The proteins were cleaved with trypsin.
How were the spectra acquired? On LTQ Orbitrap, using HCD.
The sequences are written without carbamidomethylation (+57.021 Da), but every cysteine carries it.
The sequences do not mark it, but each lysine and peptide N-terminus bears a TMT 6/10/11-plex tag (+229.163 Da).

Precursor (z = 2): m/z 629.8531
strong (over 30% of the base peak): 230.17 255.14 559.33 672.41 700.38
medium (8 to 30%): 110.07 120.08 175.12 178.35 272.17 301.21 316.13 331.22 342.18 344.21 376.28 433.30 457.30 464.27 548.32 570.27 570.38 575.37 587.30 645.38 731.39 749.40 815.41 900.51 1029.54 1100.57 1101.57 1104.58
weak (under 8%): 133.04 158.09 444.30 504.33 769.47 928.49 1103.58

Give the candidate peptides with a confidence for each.
  TIDLPMSPR: 99%

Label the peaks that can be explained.
158.09 [y1-NH3], 175.12 [y1], 230.17 [whole tag], 255.14 [y2-NH3], 272.17 [y2], 316.13 [int PMS], 331.22 [b1], 342.18 [y3-NH3], 444.30 [b2], 559.33 [b3], 570.27 [y5-NH3], 587.30 [y5], 672.41 [b4], 700.38 [y6], 769.47 [b5], 815.41 [y7], 900.51 [b6], 928.49 [y8]

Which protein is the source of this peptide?
Signal transducer and activator of transcription 3 (STAT3, P40763, Homo sapiens), residues 721 to 729 (not unique: other genes encoding it, 2).

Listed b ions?
b1, b2, b3, b4, b5 and b6.